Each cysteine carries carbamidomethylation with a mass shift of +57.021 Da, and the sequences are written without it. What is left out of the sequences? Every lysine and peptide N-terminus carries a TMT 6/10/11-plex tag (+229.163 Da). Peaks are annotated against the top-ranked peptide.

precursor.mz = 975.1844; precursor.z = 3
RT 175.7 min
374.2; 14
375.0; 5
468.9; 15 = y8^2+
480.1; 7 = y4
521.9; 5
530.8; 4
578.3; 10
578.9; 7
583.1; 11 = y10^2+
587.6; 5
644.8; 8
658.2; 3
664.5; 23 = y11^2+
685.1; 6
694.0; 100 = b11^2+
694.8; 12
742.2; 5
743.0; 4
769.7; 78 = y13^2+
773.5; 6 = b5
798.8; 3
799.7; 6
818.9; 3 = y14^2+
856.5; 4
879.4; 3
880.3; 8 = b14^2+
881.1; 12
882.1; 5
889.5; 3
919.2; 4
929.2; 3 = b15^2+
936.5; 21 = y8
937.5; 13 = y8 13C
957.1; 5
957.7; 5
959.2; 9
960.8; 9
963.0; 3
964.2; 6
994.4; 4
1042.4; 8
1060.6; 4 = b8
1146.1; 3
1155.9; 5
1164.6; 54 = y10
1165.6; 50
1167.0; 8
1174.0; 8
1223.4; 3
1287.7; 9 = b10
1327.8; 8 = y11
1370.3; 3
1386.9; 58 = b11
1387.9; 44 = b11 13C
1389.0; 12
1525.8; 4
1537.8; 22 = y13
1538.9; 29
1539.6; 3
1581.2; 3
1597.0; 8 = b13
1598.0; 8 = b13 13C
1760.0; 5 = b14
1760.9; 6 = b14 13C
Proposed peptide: IMLADGETINVPLYPMPPYVSAFR
Assignment confidence: 99%
Modifications: only the fixed ones; Elemental formula: C133[13C]4H212N29[15N]O36S2; Monoisotopic mass: 2922.5226 Da; Precursor mass error: +3.0 ppm; Intensity explained: 63%; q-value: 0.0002; Organism: Paratrimastix pyriformis; Stretches of unproven order: I1-D5, G6-T8, I9-N10, P12-L13, P17-V20, S21-R24

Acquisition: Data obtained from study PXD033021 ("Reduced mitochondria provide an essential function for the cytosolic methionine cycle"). Species sampled: Paratrimastix pyriformis. The sample: material: cells; tmt channels: differential centrifugation subcellular fractions (LOPIT). The digestion used trypsin. Mass spectrometer: Orbitrap Fusion. Fragmentation method: CID. Fragment masses are of low resolution, good to about 0.5 m/z.